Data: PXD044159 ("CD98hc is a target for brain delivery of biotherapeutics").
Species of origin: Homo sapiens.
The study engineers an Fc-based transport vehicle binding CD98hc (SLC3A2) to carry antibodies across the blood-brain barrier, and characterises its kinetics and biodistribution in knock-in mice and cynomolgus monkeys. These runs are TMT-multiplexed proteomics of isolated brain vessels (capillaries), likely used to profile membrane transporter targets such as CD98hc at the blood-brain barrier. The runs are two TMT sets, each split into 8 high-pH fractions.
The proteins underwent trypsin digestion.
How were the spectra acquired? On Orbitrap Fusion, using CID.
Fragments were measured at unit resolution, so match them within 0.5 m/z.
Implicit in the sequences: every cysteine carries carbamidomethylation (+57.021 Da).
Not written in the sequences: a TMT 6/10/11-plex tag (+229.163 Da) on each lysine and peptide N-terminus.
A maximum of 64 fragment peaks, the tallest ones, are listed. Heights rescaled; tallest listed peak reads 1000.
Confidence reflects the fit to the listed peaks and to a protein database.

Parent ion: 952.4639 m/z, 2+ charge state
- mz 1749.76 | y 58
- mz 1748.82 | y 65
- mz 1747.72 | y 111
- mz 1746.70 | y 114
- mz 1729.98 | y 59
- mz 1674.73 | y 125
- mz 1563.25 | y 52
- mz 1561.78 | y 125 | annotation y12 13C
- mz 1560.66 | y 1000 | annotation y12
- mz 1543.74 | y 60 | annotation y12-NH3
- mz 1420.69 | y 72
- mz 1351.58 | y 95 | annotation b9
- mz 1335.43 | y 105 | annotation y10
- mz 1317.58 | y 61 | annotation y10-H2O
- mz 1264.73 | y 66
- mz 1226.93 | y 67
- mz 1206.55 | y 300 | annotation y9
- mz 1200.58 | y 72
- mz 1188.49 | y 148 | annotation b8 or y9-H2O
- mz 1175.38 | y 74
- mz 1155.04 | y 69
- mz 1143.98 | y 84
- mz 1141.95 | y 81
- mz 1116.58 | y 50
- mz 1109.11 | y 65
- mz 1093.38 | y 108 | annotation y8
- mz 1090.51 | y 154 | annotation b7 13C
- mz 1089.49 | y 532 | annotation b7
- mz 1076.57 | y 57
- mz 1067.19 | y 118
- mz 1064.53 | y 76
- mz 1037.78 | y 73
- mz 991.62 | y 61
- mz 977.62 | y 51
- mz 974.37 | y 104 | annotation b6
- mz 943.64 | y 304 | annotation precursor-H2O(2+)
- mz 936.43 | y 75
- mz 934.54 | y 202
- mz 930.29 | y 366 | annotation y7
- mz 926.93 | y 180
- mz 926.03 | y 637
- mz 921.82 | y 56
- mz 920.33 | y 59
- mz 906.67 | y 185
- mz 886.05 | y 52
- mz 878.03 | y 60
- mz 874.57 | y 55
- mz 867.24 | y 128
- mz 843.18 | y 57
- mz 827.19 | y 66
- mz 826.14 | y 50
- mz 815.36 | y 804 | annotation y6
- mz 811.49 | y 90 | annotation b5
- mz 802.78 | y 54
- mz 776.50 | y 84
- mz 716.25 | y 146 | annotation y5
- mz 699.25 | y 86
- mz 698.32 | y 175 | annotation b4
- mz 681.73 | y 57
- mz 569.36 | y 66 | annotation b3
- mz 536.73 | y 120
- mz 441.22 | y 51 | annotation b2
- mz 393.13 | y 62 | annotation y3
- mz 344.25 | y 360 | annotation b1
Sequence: NPQELYDVYCFAR
Posterior probability: 99%
Alternatives: -
Modified residues: only the fixed ones; Elemental formula: C83[13C]4H127N20[15N]O25S; Calculated monoisotopic mass: 1902.9137 Da; Error: -0.3 ppm; Matched intensity: 57%; Bond coverage: 10 of 12; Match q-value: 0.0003; Protein: Neurocan core protein (NCAN, O14594); Measured neutral mass: 1902.913 Da